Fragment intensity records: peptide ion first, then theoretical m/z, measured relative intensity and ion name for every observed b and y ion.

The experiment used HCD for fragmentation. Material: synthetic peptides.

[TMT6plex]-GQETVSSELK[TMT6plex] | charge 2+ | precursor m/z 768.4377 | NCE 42
287.192 64 b1
376.276 100 y1
415.250 62 b2
446.271 1 y6^2
489.360 49 y2
544.293 83 b3
645.341 73 b4
705.434 18 y4
744.409 28 b5
792.466 29 y5
831.441 22 b6
891.535 10 y6
918.473 10 b7
992.583 8 y7
1047.516 20 b8
1121.625 3 y8
1160.600 6 b9

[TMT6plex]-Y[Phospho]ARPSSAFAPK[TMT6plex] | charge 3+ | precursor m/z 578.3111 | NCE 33
237.168 21 y2^2
272.686 2 y3^2
350.673 46 b3^2
376.276 28 y1
442.715 6 b5^2
473.328 100 y2
486.231 10 b6^2
521.750 18 b7^2
544.366 33 y3
595.284 38 b8^2
630.802 47 b9^2
691.434 20 y4
700.338 5 b3
762.471 11 y5
849.503 5 y6
1033.588 10 y8
1189.560 2 b8
1260.598 4 b9

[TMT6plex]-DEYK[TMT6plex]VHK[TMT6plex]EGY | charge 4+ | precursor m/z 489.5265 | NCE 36
182.081 8 y1
239.103 2 y2
345.197 7 b1
410.901 8 b6^3
431.735 8 y5^2
474.240 28 b2
494.622 3 y8^3
497.784 100 b4^2
529.987 9 b7^3
547.318 88 b5^2
573.001 3 b8^3
592.008 3 b9^3
615.848 7 b6^2
637.303 5 b3
725.403 27 y4
862.462 15 y5
961.530 3 y6

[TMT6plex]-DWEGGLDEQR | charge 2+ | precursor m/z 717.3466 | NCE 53
175.119 73 y1
303.178 40 y2
345.197 100 b1
432.220 16 y3
531.276 16 b2
547.247 2 y4
660.331 13 y5
717.341 12 b4
774.362 16 b5